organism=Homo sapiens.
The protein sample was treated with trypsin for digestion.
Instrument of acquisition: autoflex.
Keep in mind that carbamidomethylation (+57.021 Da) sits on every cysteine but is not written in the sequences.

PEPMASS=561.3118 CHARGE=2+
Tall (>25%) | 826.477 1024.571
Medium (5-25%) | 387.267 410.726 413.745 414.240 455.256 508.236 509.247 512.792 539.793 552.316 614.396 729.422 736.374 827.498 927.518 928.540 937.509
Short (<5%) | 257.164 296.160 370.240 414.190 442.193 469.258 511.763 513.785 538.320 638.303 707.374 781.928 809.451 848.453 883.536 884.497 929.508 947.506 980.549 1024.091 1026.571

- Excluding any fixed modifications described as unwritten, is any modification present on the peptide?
  No, none to report.

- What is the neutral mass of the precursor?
  First m/z − 1.00728, then × 2: 1120.609 Da.

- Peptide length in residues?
  10 residues in total.

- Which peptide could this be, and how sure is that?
  PPTPDQVIVR [very high, 99%]

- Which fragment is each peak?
  257.164	y2-NH3
296.160	b3
370.240	y3-NH3
387.267	y3
413.745	y7++
442.193	internal TPDQ
455.256	y8-H2O++
508.236	b5
512.792	y9++
552.316	p-H2O++
614.396	y5
729.422	y6
809.451	y7-NH3
826.477	y7
848.453	b8
927.518	y8
929.508	b9-H2O
947.506	b9
1024.571	y9

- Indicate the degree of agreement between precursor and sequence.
  Calculated m/z: 561.3193; error: -13.4 ppm.

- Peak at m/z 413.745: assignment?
  At m/z 413.745 the ion is y7++, which denotes the last 7 residues (PDQVIVR), charge 2+.

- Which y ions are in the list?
  y3, y5, y6, y7, y8 and y9.

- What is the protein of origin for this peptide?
  Splicing factor 3A subunit 1 (SF3A1, Q15459), residues 381 to 390.